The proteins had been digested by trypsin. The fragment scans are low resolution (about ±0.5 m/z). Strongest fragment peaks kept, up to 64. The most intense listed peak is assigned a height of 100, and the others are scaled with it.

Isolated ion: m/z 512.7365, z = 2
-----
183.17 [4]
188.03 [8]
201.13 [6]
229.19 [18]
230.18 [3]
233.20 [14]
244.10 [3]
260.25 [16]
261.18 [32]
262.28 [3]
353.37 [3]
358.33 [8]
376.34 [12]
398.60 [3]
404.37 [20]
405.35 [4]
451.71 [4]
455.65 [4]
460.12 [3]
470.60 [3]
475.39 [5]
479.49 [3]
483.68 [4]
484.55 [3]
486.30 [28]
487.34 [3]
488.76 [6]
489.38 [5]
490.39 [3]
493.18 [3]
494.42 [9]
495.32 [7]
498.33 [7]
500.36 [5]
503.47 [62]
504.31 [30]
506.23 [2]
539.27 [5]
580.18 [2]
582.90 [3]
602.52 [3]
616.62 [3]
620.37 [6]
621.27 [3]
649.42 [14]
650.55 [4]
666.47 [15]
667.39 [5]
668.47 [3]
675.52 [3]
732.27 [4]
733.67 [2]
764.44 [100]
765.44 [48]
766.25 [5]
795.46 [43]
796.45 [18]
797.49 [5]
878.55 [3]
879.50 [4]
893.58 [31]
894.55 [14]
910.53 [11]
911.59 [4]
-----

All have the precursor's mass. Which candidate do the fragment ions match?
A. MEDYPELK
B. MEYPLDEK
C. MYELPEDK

A - MEDYPELK. Matched b and y ion counts: 10 for A, 5 for B and 3 for C.

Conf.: 99%
Fragment assignments: 233.20 -> a2, 260.25 -> y2, 261.18 -> b2, 376.34 -> b3, 486.30 -> y4, 487.34 -> y4 isotope, 503.47 -> prec-H2O(2+), 539.27 -> b4, 649.42 -> y5, 650.55 -> y5 isotope, 764.44 -> y6, 878.55 -> b7, 893.58 -> y7, 894.55 -> y7 isotope